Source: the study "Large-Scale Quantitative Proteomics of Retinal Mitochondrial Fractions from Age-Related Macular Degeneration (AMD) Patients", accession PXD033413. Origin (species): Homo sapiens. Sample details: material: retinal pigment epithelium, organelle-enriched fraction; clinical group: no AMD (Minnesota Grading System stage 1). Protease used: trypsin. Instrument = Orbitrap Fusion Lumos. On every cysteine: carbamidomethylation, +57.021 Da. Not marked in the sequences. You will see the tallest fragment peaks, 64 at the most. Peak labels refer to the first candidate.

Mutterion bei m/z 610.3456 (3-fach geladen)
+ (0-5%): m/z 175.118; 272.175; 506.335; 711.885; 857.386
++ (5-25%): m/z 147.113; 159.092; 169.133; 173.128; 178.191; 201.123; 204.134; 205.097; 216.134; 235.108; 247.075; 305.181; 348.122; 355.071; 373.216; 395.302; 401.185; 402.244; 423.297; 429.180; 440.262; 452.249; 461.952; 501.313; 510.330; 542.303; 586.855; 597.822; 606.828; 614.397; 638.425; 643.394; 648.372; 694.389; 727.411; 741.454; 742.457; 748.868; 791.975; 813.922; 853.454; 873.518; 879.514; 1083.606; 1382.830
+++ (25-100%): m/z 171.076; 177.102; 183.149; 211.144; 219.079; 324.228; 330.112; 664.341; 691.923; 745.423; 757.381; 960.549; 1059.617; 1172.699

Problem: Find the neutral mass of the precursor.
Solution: 1828.015 Da, where the mass equals 3 times (m/z − 1.00728).

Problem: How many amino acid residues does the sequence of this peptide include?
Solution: The peptide has 17 residues.

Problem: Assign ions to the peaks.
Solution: {"147.113": "y1 +K", "204.134": "y2 +G", "305.181": "y3 +T", "452.249": "y4 +F", "648.372": "y6 +PV", "745.423": "y7 +P", "373.216": "y7^2", "873.518": "y8 +K", "960.549": "y9 +S", "1059.617": "y10 +V", "1172.699": "y11 +L", "586.855": "y11^2", "643.394": "y12^2 +I", "1382.830": "y13 +P", "691.923": "y13^2", "741.454": "y14^2 +V", "791.975": "y15^2 +T", "247.075": "b2 +DM", "348.122": "b3 +T", "727.411": "y7-H2O", "330.112": "b3-H2O", "429.180": "b4-H2O", "219.079": "a2", "173.128": "int. TV-CO", "183.149": "int. PI-CO", "201.123": "int. TV", "211.144": "int. PI", "216.134": "int. SK", "324.228": "int. PIL", "423.297": "int. VPIL", "510.330": "int. PILVS", "638.425": "int. PILVSK"}

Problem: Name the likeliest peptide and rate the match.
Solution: DMTVPILVSKPPVFTGK - almost certain, 99%
Further peaks fit a co-eluting peptide: GFLWDEGFHQLVVQR, 3+, precursor 610.98. Ions: y1 175.118, b2 205.097, y3 402.244, y4 501.313, y5 614.397, y6 742.457, y7 879.514, y9 1083.606